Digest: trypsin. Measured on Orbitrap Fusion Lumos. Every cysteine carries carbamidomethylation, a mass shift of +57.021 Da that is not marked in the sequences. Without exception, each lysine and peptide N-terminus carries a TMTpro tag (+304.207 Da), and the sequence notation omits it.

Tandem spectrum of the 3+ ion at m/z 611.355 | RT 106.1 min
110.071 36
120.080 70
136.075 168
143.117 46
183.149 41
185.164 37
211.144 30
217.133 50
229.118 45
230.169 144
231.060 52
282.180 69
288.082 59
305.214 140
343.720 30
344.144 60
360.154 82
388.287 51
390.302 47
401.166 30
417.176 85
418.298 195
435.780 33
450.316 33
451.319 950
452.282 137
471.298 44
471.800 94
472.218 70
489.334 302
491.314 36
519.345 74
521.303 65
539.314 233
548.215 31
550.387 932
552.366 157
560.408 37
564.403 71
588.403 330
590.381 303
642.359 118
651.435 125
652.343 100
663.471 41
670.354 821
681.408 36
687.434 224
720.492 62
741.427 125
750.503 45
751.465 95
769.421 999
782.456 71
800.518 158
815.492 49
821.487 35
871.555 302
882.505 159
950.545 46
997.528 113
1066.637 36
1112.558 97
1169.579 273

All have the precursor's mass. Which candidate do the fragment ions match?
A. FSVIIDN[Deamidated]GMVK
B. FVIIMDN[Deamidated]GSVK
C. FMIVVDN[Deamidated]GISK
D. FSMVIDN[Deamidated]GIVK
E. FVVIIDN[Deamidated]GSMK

It is D, FSMVIDN[Deamidated]GIVK. Compare the matched b and y ions: 5 for A, 3 for B, 3 for C, 13 for D and 2 for E.

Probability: 99%
Matched peaks: immonium F (120.080) | ID internal (229.118) | DN[Deamidated] internal (231.060) | DN[Deamidated]G internal (288.082) | intact tag (305.214) | IDN[Deamidated] internal (344.144) | IDN[Deamidated]G internal (401.166) | y1 (451.319) | b1 (452.282) | b2-H2O (521.303) | b2 (539.314) | y2 (550.387) | a3 (642.359) | b3-H2O (652.343) | y3 (663.471) | b3 (670.354) | y4 (720.492) | a4 (741.427) | b4 (769.421) | b5 (882.505) | y6 (950.545) | b6 (997.528) | b7 (1112.558) | b8 (1169.579)